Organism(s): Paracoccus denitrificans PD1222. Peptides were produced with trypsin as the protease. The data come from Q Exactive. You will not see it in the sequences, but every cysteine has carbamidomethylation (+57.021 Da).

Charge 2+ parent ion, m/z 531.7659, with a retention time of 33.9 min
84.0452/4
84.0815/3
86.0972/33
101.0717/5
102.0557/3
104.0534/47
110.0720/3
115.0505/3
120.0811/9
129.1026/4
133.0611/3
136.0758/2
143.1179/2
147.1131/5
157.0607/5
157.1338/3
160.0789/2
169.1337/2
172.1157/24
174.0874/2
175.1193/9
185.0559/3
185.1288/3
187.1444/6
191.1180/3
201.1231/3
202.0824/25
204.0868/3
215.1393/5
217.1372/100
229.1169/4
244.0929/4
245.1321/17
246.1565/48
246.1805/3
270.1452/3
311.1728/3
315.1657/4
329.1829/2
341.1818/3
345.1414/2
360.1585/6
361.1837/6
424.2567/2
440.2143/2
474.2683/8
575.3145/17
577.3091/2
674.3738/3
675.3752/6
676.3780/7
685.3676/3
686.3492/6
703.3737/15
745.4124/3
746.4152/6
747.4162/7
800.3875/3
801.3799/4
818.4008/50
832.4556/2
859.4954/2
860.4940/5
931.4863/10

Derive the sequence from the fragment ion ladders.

Taking the precursor at m/z 531.7659 with its charge of 2+, we get a neutral mass of 1061.517 Da.

From a start of water plus a proton (19.018), the y ions read from the C-terminal end:
y1 175.1193: +156.1015 = R
y2 246.1565: +71.0372 = A
y3 361.1837: +115.0272 = D
y4 474.2683: +113.0846 = L/I
y5 575.3145: +101.0462 = T
y6 703.3737: +128.0592 = Q
y7 818.4008: +115.0271 = D
y8 931.4863: +113.0855 = L/I
Last y ion to MH+: 131.04 = M

b ions, from the N-terminus, starting at a proton (1.007):
b2 245.1321: +244.1248 = a gap that may be F + P, or L/I + M (this step gives no order)
b3 360.1585: +115.0264 = D

The peptide that matches is MLDQTLDAR, with a calculated mass of 1061.518 Da. Caveat: nothing in these steps tells L from I.

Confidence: 99%
Peaks accounted for: 84.0452 [Imm-Q-NH3], 86.0972 [Imm-L/I], 101.0717 [Imm-Q], 104.0534 [Imm-M], 175.1193 [y1], 187.1444 [internal TL-CO], 201.1231 [internal LD-CO], 215.1393 [internal TL], 217.1372 [a2], 229.1169 [internal LD], 244.0929 [internal DQ], 245.1321 [b2], 246.1565 [y2], 345.1414 [internal DQT], 360.1585 [b3], 361.1837 [y3], 474.2683 [y4], 575.3145 [y5], 685.3676 [y6-H2O], 686.3492 [y6-NH3], 703.3737 [y6], 800.3875 [y7-H2O], 801.3799 [y7-NH3], 818.4008 [y7], 931.4863 [y8]